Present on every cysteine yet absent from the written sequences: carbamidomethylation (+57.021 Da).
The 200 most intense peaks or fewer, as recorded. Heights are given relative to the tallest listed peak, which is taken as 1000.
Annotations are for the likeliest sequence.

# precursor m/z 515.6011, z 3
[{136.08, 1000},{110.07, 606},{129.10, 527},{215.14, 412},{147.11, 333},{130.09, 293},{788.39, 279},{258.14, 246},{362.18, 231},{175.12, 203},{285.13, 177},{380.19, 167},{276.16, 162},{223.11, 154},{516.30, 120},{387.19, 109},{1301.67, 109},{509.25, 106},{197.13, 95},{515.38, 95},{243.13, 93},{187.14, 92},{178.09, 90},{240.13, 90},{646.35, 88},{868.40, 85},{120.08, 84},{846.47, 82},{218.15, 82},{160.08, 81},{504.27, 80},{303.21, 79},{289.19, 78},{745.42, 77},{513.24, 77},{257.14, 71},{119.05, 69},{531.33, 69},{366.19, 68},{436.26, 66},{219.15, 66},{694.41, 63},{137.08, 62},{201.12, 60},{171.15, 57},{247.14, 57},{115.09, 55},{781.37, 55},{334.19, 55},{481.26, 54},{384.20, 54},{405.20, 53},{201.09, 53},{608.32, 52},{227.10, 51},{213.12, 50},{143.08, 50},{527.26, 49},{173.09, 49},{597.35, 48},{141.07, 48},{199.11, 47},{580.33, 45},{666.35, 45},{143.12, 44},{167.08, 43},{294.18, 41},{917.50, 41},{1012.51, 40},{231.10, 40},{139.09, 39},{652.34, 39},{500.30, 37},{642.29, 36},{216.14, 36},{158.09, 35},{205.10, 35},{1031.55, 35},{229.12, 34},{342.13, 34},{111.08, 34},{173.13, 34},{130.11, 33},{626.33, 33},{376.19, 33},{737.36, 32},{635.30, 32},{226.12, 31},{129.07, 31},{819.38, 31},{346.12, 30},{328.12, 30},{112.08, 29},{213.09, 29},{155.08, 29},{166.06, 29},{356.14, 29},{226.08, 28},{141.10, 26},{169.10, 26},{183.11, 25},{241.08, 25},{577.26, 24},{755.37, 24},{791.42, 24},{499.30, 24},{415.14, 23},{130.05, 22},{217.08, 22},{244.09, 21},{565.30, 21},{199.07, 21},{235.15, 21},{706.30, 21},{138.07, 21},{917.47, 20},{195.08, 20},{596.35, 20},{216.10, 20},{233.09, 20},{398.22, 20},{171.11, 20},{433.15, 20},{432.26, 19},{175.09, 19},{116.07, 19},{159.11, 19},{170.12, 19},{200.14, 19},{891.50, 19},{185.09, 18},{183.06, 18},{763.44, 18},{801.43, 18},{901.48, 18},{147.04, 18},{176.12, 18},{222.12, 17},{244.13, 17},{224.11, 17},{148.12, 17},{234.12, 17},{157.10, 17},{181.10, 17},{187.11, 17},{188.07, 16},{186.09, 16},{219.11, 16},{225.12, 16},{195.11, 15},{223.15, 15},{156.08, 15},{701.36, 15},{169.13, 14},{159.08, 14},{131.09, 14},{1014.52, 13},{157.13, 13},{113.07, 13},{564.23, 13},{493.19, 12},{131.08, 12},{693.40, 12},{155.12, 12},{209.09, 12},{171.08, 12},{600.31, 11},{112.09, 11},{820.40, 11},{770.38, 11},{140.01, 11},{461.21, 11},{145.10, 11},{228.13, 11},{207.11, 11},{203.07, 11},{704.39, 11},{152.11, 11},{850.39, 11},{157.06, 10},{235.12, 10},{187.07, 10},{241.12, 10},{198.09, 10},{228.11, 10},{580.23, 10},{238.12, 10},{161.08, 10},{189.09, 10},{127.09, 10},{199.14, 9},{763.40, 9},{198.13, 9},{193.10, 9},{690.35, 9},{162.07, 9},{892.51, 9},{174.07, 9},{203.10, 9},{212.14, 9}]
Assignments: 175.12: y1 +R, 303.21: y2 +K, 432.26: y3 +E, 531.33: y4 +V, 646.35: y5 +D, 745.42: y6 +V, 846.47: y7 +T, 917.50: y8 +A, 1031.55: y9 +N, 243.13: b2 +LE, 158.09: y1-NH3, 1014.52: y9-NH3, 225.12: b2-H2O, 215.14: a2, 112.09: immonium R-NH3, 176.12: y1 13C, 216.14: a2 13C
First choice: LEAAENATVDVEKR
Probability: 90%
Calculated mass: 1543.7842 Da
Mass error: -1.8 ppm
Explained intensity: 12%
Cleavages seen: 10 of 13
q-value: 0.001
Measured neutral mass: 1543.781 Da

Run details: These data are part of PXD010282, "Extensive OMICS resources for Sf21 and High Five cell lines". Species in the dataset: Spodoptera frugiperda and Trichoplusia ni. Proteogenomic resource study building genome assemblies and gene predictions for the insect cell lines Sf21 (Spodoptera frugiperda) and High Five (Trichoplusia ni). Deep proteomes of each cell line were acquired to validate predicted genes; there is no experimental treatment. Recorded for this sample: strain: Sf21; material: cells; extract: tryptic peptides, high pH reversed-phase prefractionated; method: MaxQuant Andromeda peak list, HCD FTMS. The proteins had been digested by trypsin. Processing: isotope clusters collapsed and converted to charge 1; other peaks left as measured.